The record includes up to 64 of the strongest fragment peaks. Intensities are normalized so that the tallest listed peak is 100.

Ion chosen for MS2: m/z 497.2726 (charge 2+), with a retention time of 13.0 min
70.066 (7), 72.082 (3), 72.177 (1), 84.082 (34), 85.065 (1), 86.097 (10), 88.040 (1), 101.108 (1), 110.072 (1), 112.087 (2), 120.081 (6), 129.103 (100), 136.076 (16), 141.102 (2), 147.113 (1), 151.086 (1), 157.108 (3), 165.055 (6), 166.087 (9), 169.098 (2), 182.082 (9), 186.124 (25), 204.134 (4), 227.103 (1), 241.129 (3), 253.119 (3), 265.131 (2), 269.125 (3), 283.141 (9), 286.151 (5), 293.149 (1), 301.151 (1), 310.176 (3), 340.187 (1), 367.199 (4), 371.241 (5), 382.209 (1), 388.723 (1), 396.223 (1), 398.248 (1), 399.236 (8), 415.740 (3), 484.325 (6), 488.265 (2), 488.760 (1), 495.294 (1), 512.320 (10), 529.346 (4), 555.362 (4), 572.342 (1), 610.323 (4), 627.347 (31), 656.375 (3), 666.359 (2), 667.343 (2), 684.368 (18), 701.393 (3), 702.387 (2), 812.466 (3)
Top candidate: REILDGKY, probability 0.99
Modifications: none
Molecular formula: C44H72N12O14
Theoretical neutral mass: 992.5291 Da
Mass error: +1.6 ppm
Explained intensity: 47%
Bonds covered: 6 of 7
Protein: ATP synthase subunit beta (atpD, A0A0K2G7Z8)
Species: Nitrospira moscoviensis
Measured neutral mass: 992.531 Da
Order not shown by the fragments: R1-E2
Peaks accounted for: 182.082 = y1 | 310.176 = y2 | 367.199 = y3 | 286.151 = b2 | 399.236 = b3 | 512.320 = b4 | 627.347 = b5 | 684.368 = b6 | 812.466 = b7 | 293.149 = y2-NH3 | 269.125 = b2-NH3 | 382.209 = b3-NH3 | 495.294 = b4-NH3 | 610.323 = b5-NH3 | 666.359 = b6-H2O | 667.343 = b6-NH3 | 371.241 = a3 | 484.325 = a4 | 656.375 = a6 | 488.265 = precursor-H2O++ | 488.760 = precursor-NH3++ | 301.151 = int. DGK | 84.082 = Imm-K-NH3 | 86.097 = Imm-L/I | 88.040 = Imm-D | 101.108 = Imm-K | 112.087 = Imm-R-NH3 | 136.076 = Imm-Y

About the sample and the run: The material is from Nitrospira moscoviensis. The sample: strain: M-1; genome: NZ_CP011801.1; material: cells; medium: NOB mineral salts medium with nitrite; setting: membrane bioreactor, steady state; extract: membrane protein fraction (DDM solubilised). The digest was prepared with chymotrypsin. Spectra were acquired on Q Exactive.